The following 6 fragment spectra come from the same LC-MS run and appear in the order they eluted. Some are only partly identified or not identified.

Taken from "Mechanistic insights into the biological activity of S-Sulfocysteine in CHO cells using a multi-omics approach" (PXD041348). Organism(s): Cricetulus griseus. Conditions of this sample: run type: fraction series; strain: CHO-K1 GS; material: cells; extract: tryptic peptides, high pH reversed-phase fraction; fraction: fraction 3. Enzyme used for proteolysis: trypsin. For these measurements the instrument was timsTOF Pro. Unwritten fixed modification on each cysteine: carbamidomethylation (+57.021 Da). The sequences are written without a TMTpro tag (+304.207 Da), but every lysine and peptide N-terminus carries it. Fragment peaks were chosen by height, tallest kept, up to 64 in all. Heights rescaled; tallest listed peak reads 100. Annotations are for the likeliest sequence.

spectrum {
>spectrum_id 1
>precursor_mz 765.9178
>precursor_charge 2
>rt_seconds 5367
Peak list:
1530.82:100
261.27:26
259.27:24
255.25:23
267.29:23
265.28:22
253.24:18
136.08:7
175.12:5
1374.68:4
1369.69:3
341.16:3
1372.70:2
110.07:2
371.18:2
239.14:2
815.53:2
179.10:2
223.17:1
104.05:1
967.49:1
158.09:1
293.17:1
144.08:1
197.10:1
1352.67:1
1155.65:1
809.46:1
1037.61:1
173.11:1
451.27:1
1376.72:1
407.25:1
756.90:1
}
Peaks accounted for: 1530.82 precursor, 136.08 imm(Y), 175.12 y1, 104.05 imm(M), 967.49 b7, 158.09 y1-17, 809.46 y7, 451.27 y3, 756.90 precursor-18(2+)
Leading candidate: MGQTSASILYR
Match probability: 90%
Mods: only the fixed ones; Precursor error: +0.9 ppm; Stretches of unproven order: M1-T4, S5-S7, L9-Y10

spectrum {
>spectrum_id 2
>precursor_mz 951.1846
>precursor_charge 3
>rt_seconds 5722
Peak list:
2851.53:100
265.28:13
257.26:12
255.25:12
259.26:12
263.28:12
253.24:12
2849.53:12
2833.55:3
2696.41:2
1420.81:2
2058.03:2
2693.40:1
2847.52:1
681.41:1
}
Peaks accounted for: 2851.53 precursor, 1420.81 b7, 2058.03 b13, 681.41 y3
Leading candidate: TIKPQEDGGYACEITEK
Match probability: 60%
Alternative assignments: anything else 40%

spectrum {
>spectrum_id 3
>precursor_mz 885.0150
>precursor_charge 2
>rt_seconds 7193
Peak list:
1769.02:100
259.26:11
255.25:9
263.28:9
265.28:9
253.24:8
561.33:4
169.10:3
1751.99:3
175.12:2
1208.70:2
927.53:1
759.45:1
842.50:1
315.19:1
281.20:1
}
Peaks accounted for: 1769.02 precursor, 561.33 b3, 175.12 y1, 1208.70 y12, 927.53 y9, 759.45 y7, 842.50 b6
Leading candidate: NAAPALPATLGALER
Match probability: 90%
Mods: only the fixed ones; Precursor error: -0.7 ppm; Stretches of unproven order: N1-A3, P4-L6, P7-A8, T9-E14

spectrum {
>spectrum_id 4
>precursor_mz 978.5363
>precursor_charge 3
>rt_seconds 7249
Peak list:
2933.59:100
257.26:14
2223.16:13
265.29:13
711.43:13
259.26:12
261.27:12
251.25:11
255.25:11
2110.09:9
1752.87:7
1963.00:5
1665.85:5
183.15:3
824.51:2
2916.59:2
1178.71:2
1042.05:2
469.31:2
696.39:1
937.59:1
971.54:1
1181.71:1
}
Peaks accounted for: 2933.59 precursor, 2223.16 b15, 711.43 y3, 2110.09 b14, 1752.87 b11, 1963.00 b13, 1665.85 b10, 824.51 y4, 1178.71 b6, 937.59 b3, 1181.71 y7
Leading candidate: KAEPGSPDCDSPLFLPYK
Match probability: 90%
Mods: only the fixed ones; Precursor error: +1.5 ppm; Stretches of unproven order: K1-E3, P4-S6, P7-D10, P12-L13, P16-K18

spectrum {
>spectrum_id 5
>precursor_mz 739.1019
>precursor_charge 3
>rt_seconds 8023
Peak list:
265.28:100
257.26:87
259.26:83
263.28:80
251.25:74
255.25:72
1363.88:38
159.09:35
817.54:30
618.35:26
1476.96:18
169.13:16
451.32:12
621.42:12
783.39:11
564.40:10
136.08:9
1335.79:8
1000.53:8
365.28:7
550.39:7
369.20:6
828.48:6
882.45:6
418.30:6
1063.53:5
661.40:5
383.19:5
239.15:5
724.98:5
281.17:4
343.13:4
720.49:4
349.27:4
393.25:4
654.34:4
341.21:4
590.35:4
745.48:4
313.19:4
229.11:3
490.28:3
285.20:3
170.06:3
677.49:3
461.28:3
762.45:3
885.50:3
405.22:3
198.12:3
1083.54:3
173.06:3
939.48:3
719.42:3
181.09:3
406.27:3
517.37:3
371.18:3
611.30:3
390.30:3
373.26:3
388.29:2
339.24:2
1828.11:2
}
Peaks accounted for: 817.54 y5, 618.35 b3, 451.32 y1, 621.42 y3, 1000.53 b7, 550.39 y2, 828.48 b5, 720.49 y4, 590.35 a3, 885.50 b6
Leading candidate: QGQPLGDLDGIPVAVK
Match probability: 90%
Mods: only the fixed ones; Precursor error: -1.4 ppm; Stretches of unproven order: Q1-Q3, P4-L5, L8-I11
Probable second peptide in the scan: TM(ox)TEVGGSVEDLILK, 3+, precursor 739.42. Ions: 564.40 y2, 654.34 b3, 677.49 y3, 783.39 b4, 882.45 b5, 939.48 b6

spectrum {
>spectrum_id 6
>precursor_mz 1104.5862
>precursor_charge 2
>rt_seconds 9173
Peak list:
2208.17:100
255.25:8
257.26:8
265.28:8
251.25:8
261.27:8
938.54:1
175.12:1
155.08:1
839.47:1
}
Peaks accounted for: 2208.17 precursor, 938.54 y10, 175.12 y1, 839.47 y9
Leading candidate: GVLSDFMTDVPVGPGVASR
Match probability: 60%
Alternative assignments: anything else 40%